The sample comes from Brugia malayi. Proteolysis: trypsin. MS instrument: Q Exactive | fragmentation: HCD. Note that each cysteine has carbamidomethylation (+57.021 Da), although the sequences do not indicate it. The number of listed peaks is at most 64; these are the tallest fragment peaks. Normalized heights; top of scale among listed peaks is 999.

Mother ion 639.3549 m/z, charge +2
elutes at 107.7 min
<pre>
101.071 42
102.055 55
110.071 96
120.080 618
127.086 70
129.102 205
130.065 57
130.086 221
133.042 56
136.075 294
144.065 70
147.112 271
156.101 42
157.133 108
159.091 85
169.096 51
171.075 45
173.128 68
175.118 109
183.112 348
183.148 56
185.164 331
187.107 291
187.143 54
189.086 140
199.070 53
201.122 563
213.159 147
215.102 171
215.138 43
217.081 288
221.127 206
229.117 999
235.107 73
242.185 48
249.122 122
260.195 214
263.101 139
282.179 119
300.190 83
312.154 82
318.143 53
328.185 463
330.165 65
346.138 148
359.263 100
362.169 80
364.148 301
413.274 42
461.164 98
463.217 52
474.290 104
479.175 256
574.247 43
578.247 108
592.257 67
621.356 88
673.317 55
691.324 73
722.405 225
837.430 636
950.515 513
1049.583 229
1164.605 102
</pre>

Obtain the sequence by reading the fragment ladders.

Precursor record: m/z 639.3549 | charge 2+ | neutral mass 1276.695 Da.

y ladder (C-terminus first), start = water + proton (19.018):
y1 147.112: +128.094 = K
y2 260.195: +113.083 = L/I
y3 359.263: +99.068 = V
y4 474.290: +115.027 = D
y5 621.356: +147.066 = F
y6 722.405: +101.049 = T
y7 837.430: +115.025 = D
y8 950.515: +113.085 = L/I
y9 1049.583: +99.068 = V
y10 1164.605: +115.022 = D
Subtracting the last y ion from MH+: 113.10 = L/I

b series read N-terminus first; origin at a proton (1.007):
b2 229.117: +228.110 = perhaps D + L/I, or E + V, or M + P (order unknown)
b3 328.185: +99.068 = V

The spectrum matches LDVLDTFDVIK, whose calculated mass is 1276.691 Da. Note that the steps do not separate L from I.

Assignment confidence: 0.99
Assigned peaks: 120.080 immonium F, 129.102 y1-H2O, 130.086 y1-NH3, 147.112 y1, 185.164 internal VL-CO, 187.107 internal DV-CO, 189.086 internal DT-CO, 199.070 internal DT-H2O, 201.122 a2, 213.159 internal VL, 215.102 internal DV, 217.081 internal DT, 221.127 internal TF-CO, 229.117 b2, 235.107 internal FD-CO, 242.185 y2-H2O, 249.122 internal TF, 260.195 y2, 263.101 internal FD, 300.190 a3, 312.154 internal LDT-H2O, 328.185 b3, 330.165 internal LDT, 346.138 internal DTF-H2O, 359.263 y3, 362.169 internal FDV, 364.148 internal DTF, 463.217 internal TFDV, 474.290 y4, 479.175 internal DTFD, 621.356 y5, 722.405 y6, 837.430 y7, 950.515 y8, 1049.583 y9, 1164.605 y10